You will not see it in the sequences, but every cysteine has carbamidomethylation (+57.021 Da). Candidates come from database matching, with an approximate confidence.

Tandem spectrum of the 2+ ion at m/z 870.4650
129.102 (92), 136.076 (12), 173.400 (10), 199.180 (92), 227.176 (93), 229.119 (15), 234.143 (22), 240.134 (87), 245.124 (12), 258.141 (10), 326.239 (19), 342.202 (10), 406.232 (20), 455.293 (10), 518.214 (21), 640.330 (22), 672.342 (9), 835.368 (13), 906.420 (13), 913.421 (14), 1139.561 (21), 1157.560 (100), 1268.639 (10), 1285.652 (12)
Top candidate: LIVEKPFGTDYATASK
Match probability: 99%
Mods: none; Explained intensity: 73%; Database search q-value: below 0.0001; Residues the ladder does not order: P6-F7, G8-D10, Y11-A12, T13-A14, S15-K16
Assigned peaks:
129.102 92 y1-H2O
136.076 12 imm(Y)
173.400 10 ?
199.180 92 a2
227.176 93 b2
229.119 15 int. VE
234.143 22 y2
240.134 87 ?
245.124 12 ?
258.141 10 ?
326.239 19 b3
342.202 10 int. IVE
406.232 20 y4
455.293 10 b4
518.214 21 ?
640.330 22 y6
672.342 9 ?
835.368 13 ?
906.420 13 ?
913.421 14 y9
1139.561 21 ?
1157.560 100 y11
1268.639 10 y12-NH3
1285.652 12 y12

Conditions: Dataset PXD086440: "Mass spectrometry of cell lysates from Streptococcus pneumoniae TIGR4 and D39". Species listed for the study: Streptococcus pneumoniae TIGR4 and Streptococcus pneumoniae D39. Proteins were proteolysed with trypsin. Instrument used: Q Exactive HF.